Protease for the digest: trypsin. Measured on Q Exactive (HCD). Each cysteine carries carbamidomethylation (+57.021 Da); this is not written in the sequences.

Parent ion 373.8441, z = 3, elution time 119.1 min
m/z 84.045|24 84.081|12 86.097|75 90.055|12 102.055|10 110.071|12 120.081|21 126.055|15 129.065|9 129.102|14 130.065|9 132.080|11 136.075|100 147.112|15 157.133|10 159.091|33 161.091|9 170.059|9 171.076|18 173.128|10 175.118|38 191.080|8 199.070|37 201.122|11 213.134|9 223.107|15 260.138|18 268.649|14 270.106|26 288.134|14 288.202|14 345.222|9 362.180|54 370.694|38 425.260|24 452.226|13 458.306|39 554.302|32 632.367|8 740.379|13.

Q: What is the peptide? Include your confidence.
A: ESYWEHIR (99%)

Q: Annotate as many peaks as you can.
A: 136.08 (immonium Y), 86.10 (immonium L/I), 362.18 (y5-NH3++), 175.12 (y1), 370.69 (y5++), 199.07 (b2-H2O), 159.09 (immonium W), 554.30 (y4), 425.26 (y3), 84.05 (immonium E-H2O), 288.20 (y2), 268.65 (y4-H2O++), 740.38 (y5), 452.23 (y6++), 110.07 (immonium H), 102.06 (a1), 213.13 (y3++)